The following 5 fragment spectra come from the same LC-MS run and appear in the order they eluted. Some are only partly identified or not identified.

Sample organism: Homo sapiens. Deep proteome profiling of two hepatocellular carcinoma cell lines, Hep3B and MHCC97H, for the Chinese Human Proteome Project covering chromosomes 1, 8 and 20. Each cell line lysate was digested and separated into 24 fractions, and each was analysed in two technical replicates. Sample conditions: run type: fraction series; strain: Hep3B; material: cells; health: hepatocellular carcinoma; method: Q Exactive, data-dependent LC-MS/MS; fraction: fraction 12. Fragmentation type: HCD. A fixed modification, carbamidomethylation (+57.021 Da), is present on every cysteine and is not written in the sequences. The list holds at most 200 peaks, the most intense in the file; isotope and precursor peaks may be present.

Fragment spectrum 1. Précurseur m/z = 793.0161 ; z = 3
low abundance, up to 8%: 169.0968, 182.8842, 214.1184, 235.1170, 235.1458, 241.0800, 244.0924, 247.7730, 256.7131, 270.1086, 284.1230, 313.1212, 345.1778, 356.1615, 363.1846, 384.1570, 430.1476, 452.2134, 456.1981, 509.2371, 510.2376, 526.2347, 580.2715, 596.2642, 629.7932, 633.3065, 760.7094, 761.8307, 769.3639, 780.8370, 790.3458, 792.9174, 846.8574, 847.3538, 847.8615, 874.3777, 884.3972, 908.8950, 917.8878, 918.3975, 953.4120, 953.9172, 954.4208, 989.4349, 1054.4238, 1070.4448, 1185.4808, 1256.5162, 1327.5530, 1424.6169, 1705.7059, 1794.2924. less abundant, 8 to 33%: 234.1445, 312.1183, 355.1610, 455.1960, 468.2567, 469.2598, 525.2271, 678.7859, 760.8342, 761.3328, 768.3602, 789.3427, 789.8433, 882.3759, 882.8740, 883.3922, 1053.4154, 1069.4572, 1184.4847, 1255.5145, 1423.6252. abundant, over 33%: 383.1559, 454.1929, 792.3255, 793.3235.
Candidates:
1. QEAAAAAADGPPAADGEDGQDPHSK as its M+1 isotope (confidence 80%)
2. Q[+0.9840]EAAAAAADGPPAADGEDGQDPHSK (confidence 10%)
A deamidated peptide is hard to tell from a heavier isotope of the unmodified one.
Organism: Homo sapiens
Fragment matches for the leading candidate: 234.1445 y2; 468.2567 y4; 768.3602 y7; 883.3922 y8; 1069.4572 y10; 1184.4847 y11; 1255.5145 y12; 760.8342 y15 2+; 789.3427 y16 2+; 846.8574 y17 2+; 882.3759 y18 2+; 917.8878 y19 2+; 953.4120 y20 2+; 780.8370 y16-NH3 2+; 908.8950 y19-H2O 2+; 241.0800 b2-NH3; 312.1183 b3-NH3; 383.1559 b4-NH3; 454.1929 b5-NH3; 525.2271 b6-NH3; 596.2642 b7-NH3; 169.0968 int. PA; 214.1184 int. AAA; 235.1170 int. PH; 244.0924 int. QD; 270.1086 int. DGP; 355.1610 int. PAAD; 452.2134 int. PPAAD; 509.2371 int. PPAADG; 235.1458 y2 M+1; 313.1212 b3-NH3 M+1; 356.1615 int. PAAD M+1; 384.1570 b4-NH3 M+1; 455.1960 b5-NH3 M+1; 456.1981 b5-NH3 M+2; 469.2598 y4 M+1; 510.2376 int. PPAADG M+1; 526.2347 b6-NH3 M+1; 761.3328 y15 2+ M+1; 761.8307 y15 2+ M+2; 769.3639 y7 M+1; 789.8433 y16 2+ M+1; 790.3458 y16 2+ M+2; 847.3538 y17 2+ M+1; 847.8615 y17 2+ M+2; 882.8740 y18 2+ M+1; 884.3972 y8 M+1; 918.3975 y19 2+ M+1; 953.9172 y20 2+ M+1; 954.4208 y20 2+ M+2; 1185.4808 y11 M+1; 1256.5162 y12 M+1

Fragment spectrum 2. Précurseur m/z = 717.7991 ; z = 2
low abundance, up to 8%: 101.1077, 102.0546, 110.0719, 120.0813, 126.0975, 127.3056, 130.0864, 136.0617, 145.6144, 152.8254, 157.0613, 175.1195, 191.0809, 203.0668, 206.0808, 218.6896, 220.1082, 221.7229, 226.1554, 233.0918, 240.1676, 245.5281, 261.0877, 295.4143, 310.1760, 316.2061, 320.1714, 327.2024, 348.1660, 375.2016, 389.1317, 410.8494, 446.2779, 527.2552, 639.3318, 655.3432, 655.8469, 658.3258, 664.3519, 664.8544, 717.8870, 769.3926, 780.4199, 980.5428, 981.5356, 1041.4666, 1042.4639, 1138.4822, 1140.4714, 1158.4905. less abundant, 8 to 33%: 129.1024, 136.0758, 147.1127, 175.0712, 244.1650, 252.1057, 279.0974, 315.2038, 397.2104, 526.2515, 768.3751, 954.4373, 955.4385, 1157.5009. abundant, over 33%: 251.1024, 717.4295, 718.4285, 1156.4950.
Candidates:
1. DYN[+0.9840]SGEELESYK (confidence 99%)
Organism: Homo sapiens
Residues whose order the peaks leave open: D1-Y2, G5-E6
Fragment matches: 147.1127 y1; 310.1760 y2; 397.2104 y3; 526.2515 y4; 639.3318 y5; 768.3751 y6; 954.4373 y8; 1041.4666 y9; 1156.4950 y10; 279.0974 b2; 129.1024 y1-H2O; 130.0864 y1-NH3; 1138.4822 y10-H2O; 261.0877 b2-H2O; 251.1024 a2; 175.0712 int. N[+0.9840]S-CO; 203.0668 int. N[+0.9840]S; 389.1317 int. N[+0.9840]SGE; 101.1077 Imm-K; 102.0546 Imm-E; 136.0758 Imm-Y; 252.1057 a2 M+1; 527.2552 y4 M+1; 955.4385 y8 M+1; 1042.4639 y9 M+1; 1157.5009 y10 M+1

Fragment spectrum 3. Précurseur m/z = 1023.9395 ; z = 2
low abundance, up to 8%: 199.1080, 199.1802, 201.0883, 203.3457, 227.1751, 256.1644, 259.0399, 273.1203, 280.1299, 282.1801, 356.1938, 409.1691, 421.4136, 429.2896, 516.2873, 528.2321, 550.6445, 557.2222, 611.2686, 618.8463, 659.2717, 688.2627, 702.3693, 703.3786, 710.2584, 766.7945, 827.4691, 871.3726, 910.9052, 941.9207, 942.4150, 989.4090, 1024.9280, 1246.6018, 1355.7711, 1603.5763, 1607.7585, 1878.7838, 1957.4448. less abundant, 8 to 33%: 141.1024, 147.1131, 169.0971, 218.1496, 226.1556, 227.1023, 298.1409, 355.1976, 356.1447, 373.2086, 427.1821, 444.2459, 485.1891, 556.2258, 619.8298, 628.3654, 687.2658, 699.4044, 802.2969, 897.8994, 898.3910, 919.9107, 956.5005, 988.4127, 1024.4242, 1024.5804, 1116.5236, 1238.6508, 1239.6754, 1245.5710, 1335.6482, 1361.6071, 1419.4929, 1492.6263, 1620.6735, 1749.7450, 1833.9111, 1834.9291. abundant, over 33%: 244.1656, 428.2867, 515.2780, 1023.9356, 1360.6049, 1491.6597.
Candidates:
1. APEEEMDECEQALAAEPK (confidence 99%)
Organism: Homo sapiens
Residues whose order the peaks leave open: none
Fragment matches: 147.1131 y1; 244.1656 y2; 373.2086 y3; 444.2459 y4; 515.2780 y5; 628.3654 y6; 699.4044 y7; 827.4691 y8; 956.5005 y9; 1116.5236 y10; 1245.5710 y11; 1360.6049 y12; 1491.6597 y13; 1620.6735 y14; 1749.7450 y15; 1878.7838 y16; 988.4127 y17 2+; 169.0971 b2; 298.1409 b3; 427.1821 b4; 556.2258 b5; 687.2658 b6; 802.2969 b7; 1419.4929 b12; 226.1556 y2-H2O; 355.1976 y3-H2O; 280.1299 b3-H2O; 409.1691 b4-H2O; 141.1024 a2; 528.2321 a5; 659.2717 a6; 1023.9356 precursor 2+; 199.1080 int. PE-CO; 201.0883 int. AE; 227.1023 int. PE; 256.1644 int. ALA; 356.1447 int. PEE; 485.1891 int. PEEE; 688.2627 b6 M+1; 1361.6071 y12 M+1

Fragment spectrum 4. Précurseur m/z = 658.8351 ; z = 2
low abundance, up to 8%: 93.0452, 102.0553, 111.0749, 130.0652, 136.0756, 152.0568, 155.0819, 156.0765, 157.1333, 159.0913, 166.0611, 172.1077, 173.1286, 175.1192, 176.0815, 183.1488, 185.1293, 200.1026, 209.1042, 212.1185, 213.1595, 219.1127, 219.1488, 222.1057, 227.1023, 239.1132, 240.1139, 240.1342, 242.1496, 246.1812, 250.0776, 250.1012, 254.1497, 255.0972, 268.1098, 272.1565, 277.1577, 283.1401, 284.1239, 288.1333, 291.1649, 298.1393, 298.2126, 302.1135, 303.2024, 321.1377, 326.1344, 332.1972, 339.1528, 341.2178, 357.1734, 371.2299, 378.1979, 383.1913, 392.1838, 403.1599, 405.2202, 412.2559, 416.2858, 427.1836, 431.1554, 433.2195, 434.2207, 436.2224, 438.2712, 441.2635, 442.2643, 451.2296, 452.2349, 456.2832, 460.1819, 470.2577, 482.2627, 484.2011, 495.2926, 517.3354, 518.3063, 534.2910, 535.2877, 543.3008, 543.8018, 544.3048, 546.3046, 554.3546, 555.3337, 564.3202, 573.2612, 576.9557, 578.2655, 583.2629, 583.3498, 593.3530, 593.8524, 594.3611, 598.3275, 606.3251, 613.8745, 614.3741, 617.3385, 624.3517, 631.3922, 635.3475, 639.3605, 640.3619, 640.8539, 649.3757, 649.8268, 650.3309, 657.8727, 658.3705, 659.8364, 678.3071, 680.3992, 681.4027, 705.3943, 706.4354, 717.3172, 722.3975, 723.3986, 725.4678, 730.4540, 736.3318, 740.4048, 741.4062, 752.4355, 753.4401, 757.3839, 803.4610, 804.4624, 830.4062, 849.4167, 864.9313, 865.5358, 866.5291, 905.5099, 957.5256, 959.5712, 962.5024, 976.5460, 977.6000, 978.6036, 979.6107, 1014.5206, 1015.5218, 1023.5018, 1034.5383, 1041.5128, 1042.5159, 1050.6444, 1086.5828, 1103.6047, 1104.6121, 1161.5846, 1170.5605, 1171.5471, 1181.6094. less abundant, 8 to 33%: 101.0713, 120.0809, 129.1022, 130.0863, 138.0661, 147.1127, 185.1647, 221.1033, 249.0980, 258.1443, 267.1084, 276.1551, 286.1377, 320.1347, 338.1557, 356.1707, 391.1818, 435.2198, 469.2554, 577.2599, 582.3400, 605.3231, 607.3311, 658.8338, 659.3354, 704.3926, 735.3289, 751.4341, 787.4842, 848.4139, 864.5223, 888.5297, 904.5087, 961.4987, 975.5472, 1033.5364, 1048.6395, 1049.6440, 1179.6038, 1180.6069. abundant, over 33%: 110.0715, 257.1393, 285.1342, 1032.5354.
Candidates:
1. HFALLGTWDEK (confidence 99%)
Organism: Homo sapiens
Residues whose order the peaks leave open: none
Fragment matches: 147.1127 y1; 276.1551 y2; 391.1818 y3; 577.2599 y4; 678.3071 y5; 735.3289 y6; 848.4139 y7; 961.4987 y8; 1032.5354 y9; 1179.6038 y10; 285.1342 b2; 356.1707 b3; 469.2554 b4; 582.3400 b5; 639.3605 b6; 740.4048 b7; 1041.5128 b9; 1170.5605 b10; 129.1022 y1-H2O; 130.0863 y1-NH3; 258.1443 y2-H2O; 717.3172 y6-H2O; 830.4062 y7-H2O; 1014.5206 y9-H2O; 1161.5846 y10-H2O; 722.3975 b7-H2O; 1023.5018 b9-H2O; 257.1393 a2; 441.2635 a4; 649.8268 precursor-H2O 2+; 658.8338 precursor 2+; 157.1333 int. AL-CO; 185.1293 int. AL; 219.1127 int. FA; 288.1333 int. TW; 298.2126 int. ALL; 302.1135 int. WD; 332.1972 int. FAL; 403.1599 int. TWD; 431.1554 int. WDE; 460.1819 int. GTWD; 102.0553 Imm-E; 110.0715 Imm-H; 120.0809 Imm-F; 159.0913 Imm-W; 111.0749 Imm-H M+1; 277.1577 y2 M+1; 286.1377 b2 M+1; 357.1734 b3 M+1; 392.1838 y3 M+1; 442.2643 a4 M+1; 470.2577 b4 M+1; 578.2655 y4 M+1; 640.3619 b6 M+1; 650.3309 precursor-H2O 2+ M+1; 659.3354 precursor 2+ M+1; 659.8364 precursor 2+ M+2; 723.3986 b7-H2O M+1; 736.3318 y6 M+1; 741.4062 b7 M+1; 849.4167 y7 M+1; 962.5024 y8 M+1; 1015.5218 y9-H2O M+1; 1033.5364 y9 M+1; 1034.5383 y9 M+2; 1042.5159 b9 M+1; 1180.6069 y10 M+1; 1181.6094 y10 M+2

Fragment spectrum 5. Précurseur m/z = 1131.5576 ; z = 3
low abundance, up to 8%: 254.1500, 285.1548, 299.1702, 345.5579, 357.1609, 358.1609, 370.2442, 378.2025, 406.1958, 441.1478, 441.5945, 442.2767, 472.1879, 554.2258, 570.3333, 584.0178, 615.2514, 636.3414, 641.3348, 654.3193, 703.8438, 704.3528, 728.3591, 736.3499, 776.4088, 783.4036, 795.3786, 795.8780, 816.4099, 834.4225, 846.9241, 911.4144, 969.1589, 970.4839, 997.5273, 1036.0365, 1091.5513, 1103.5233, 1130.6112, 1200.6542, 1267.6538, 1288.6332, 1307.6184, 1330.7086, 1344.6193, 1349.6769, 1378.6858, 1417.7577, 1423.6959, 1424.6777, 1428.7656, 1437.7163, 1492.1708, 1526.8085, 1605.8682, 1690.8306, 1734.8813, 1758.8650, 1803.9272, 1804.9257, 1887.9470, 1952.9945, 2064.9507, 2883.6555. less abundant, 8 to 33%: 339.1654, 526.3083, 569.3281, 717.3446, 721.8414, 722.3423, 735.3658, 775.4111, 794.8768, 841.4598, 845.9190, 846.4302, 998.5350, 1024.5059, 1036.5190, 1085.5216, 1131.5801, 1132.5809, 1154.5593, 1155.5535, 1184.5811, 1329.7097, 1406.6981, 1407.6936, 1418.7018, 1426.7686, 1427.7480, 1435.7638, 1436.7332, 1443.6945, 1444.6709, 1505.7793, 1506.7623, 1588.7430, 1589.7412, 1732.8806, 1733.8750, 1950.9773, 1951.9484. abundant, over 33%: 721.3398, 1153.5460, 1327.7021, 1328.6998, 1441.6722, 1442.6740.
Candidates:
1. TGMLEELHLEPGVVQGLFPCVDELSDIHTR as its M+1 isotope (confidence 90%)
Organism: Homo sapiens
Residues whose order the peaks leave open: T1-H8, P11-G12, I27-R30
Fragment matches: 526.3083 y4; 641.3348 y5; 728.3591 y6; 841.4598 y7; 970.4839 y8; 1085.5216 y9; 1184.5811 y10; 1344.6193 y11; 1441.6722 y12; 721.3398 y12 2+; 1588.7430 y13; 794.8768 y13 2+; 1758.8650 y15; 911.4144 b8; 1024.5059 b9; 1153.5460 b10; 1307.6184 b12; 654.3193 b12 2+; 1406.6981 b13; 703.8438 b13 2+; 1505.7793 b14; 1690.8306 b16; 845.9190 b16 2+; 1803.9272 b17; 1950.9773 b18; 1424.6777 b26-H2O 2+; 254.1500 int. PGV; 285.1548 int. VQG; 299.1702 int. QGL; 357.1609 int. PCV; 358.1609 int. DEL; 472.1879 int. PCVD; 721.8414 y12 2+ M+1; 722.3423 y12 2+ M+2; 795.3786 y13 2+ M+1; 795.8780 y13 2+ M+2; 1154.5593 b10 M+1; 1155.5535 b10 M+2; 1407.6936 b13 M+1; 1442.6740 y12 M+1; 1589.7412 y13 M+1; 1804.9257 b17 M+1